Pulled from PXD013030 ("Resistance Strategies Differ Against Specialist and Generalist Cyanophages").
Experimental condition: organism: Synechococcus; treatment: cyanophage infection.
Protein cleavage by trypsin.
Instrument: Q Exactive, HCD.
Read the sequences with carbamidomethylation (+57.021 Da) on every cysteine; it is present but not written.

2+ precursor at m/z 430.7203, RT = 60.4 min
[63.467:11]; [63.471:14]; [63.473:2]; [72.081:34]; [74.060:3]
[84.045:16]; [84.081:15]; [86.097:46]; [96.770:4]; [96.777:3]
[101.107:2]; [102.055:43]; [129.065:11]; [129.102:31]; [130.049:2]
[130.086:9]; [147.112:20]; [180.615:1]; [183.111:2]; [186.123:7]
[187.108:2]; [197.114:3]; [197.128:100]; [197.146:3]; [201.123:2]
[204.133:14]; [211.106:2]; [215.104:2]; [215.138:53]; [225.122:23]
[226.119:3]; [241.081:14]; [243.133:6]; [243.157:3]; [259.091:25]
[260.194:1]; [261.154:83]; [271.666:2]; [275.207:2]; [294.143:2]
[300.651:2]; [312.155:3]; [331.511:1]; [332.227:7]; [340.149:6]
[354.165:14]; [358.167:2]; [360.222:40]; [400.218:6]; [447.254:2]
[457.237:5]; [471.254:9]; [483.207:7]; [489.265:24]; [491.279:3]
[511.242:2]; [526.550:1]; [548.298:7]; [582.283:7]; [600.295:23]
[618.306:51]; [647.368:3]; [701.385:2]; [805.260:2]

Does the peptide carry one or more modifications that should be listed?
No, nothing to report.

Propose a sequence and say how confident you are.
EIEEVGGK
Assignment confidence: firm, 99%

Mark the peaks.
y1 at 147.112, y2 at 204.133, y3 at 261.154, y4 at 360.222, y4^2 at 180.615, y5 at 489.265, y6 at 618.306, b2 at 243.133, y1-H2O at 129.102, y1-NH3 at 130.086, y2-H2O at 186.123, y2-NH3 at 187.108, y5-H2O at 471.254, y6-H2O^2 at 300.651, b2-H2O at 225.122, b3-H2O at 354.165, b4-H2O at 483.207, a1 at 102.055, a2 at 215.138, int. EE-H2O at 241.081, int. EE at 259.091, imm(V) at 72.081, imm(E-H2O) at 84.045, imm(K-NH3) at 84.081, imm(L/I) at 86.097, imm(K) at 101.107

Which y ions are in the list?
y1, y2, y3, y4, y5 and y6.

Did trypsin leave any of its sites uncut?
Zero.

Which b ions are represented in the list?
b2.